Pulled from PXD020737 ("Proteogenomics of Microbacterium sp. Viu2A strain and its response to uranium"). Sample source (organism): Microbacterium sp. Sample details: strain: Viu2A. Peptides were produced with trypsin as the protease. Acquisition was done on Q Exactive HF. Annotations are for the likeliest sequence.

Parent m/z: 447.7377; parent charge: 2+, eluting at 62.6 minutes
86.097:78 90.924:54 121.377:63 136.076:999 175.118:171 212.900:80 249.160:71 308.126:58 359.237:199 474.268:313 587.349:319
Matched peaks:
y1 +R: 175.118
y3 +AL: 359.237
y4 +D: 474.268
y5 +L: 587.349
b3 +SGY: 308.126
imm(L/I): 86.097
imm(Y): 136.076
Suggested sequence: SGYLDALR
Est. probability: 0.99
Chemical formula: C39H63N11O13 | Mass error: +0.2 ppm | Explained intensity: 89% | Backbone bonds with an ion: 4 of 7 | Precursor neutral mass: 893.461 Da | Residues whose order the peaks leave open: S1-Y3, A6-L7